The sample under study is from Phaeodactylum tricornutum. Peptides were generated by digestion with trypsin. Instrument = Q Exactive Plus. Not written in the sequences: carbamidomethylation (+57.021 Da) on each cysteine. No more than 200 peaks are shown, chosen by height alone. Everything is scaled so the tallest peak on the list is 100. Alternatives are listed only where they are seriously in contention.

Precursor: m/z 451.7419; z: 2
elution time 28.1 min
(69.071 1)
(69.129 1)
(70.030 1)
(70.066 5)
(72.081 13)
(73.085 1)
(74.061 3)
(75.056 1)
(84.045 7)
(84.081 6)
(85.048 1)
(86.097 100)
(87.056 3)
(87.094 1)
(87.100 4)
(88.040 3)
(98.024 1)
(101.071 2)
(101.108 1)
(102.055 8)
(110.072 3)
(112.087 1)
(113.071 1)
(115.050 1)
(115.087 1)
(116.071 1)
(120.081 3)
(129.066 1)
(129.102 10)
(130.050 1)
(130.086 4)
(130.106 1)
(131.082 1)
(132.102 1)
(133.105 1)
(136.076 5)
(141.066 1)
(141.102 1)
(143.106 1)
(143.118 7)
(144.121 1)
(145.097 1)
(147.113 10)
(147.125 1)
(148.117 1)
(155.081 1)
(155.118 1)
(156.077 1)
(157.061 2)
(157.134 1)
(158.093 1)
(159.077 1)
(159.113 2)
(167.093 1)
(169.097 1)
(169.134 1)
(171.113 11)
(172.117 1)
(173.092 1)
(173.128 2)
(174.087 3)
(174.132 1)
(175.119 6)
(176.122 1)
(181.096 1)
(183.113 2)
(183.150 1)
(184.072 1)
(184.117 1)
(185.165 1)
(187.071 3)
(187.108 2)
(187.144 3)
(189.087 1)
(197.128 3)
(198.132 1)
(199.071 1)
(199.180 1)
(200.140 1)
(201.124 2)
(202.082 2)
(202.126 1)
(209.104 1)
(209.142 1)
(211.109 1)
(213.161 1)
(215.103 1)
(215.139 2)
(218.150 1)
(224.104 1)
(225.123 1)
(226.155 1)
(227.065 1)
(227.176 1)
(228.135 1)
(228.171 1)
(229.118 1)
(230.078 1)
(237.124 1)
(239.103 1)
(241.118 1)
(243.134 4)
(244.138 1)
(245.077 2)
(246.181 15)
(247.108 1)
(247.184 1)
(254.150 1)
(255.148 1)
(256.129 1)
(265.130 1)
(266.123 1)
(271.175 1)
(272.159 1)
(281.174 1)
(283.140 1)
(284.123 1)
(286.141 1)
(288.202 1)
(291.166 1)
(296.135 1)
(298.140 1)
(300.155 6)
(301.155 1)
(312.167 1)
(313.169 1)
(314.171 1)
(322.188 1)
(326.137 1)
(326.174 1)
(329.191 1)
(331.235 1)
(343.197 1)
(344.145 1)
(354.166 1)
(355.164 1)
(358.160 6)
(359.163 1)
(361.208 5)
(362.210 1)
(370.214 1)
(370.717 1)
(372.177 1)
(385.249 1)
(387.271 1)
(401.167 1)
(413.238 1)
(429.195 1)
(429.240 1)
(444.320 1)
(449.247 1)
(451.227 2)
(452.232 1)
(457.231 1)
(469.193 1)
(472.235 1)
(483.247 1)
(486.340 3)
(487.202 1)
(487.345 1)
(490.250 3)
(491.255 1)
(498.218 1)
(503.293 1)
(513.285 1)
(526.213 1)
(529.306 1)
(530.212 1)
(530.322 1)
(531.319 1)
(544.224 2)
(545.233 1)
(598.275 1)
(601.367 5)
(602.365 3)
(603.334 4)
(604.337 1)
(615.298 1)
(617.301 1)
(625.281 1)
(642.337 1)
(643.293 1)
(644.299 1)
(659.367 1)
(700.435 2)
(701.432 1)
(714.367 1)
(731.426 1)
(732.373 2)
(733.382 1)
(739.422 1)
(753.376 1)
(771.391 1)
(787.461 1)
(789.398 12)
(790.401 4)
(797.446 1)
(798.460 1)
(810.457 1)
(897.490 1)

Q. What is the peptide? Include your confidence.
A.
1. LGELEDVK 0.90

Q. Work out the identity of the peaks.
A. 147.113 y1+; 246.181 y2+; 361.208 y3+; 490.250 y4+; 603.334 y5+; 732.373 y6+; 789.398 y7+; 171.113 b2+; 300.155 b3+; 413.238 b4+; 129.102 y1-H2O+; 130.086 y1-NH3+; 228.171 y2-H2O+; 343.197 y3-H2O+; 472.235 y4-H2O+; 714.367 y6-H2O+; 771.391 y7-H2O+; 143.118 a2+; 272.159 a3+; 159.077 internal GE-CO; 187.071 internal GE; 187.108 internal DV-CO; 215.103 internal DV; 215.139 internal EL-CO; 225.123 internal EL-H2O; 227.065 internal ED-H2O; 243.134 internal EL; 245.077 internal ED; 326.137 internal EDV-H2O; 344.145 internal EDV; 354.166 internal ELE-H2O; 358.160 internal LED; 372.177 internal ELE; 429.195 internal GELE; 457.231 internal LEDV; 487.202 internal ELED; 72.081 immonium V; 84.045 immonium E-H2O; 84.081 immonium K-NH3; 86.097 immonium L/I; 88.040 immonium D; 101.108 immonium K; 102.055 immonium E; 73.085 immonium V isotope; 85.048 immonium E-H2O isotope; 87.100 immonium L/I isotope; 130.106 y1-H2O+ isotope; 144.121 a2+ isotope; 148.117 y1+ isotope; 172.117 b2+ isotope; 244.138 internal EL isotope; 247.184 y2+ isotope; 301.155 b3+ isotope; 359.163 internal LED isotope; 362.210 y3+ isotope; 491.255 y4+ isotope; 604.337 y5+ isotope; 733.382 y6+ isotope; 790.401 y7+ isotope